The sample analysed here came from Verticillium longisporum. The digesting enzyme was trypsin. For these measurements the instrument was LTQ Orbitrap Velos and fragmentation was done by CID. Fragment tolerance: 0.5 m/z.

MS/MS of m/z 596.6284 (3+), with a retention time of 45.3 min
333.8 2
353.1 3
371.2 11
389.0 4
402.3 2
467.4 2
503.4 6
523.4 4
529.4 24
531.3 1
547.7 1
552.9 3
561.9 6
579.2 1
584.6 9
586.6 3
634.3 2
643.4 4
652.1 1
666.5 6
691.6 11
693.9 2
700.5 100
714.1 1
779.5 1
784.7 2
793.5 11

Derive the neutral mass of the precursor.
The calculation (m/z − 1.00728) × 3 returns 1786.863 Da.

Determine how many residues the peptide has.
Residue count: 15.

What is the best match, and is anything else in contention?
* DSWPIDHTGLYTNIR: 0.99

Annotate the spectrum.
333.8 y_5++, 371.2 b_3-H2O+, 389.0 b_3+, 503.4 y_4+, 529.4 y_13+++ or y_9-NH3++, 561.9 b_10++, 634.3 b_11-H2O++, 666.5 y_5+, 691.6 y_12-H2O++, 700.5 y_12++, 793.5 y_13++

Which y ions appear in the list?
y4, y5, y12 and y13.

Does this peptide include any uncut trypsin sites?
None were missed.

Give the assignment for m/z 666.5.
Identity of m/z 666.5: y_5+ - the last 5 residues (YTNIR), charge 1+.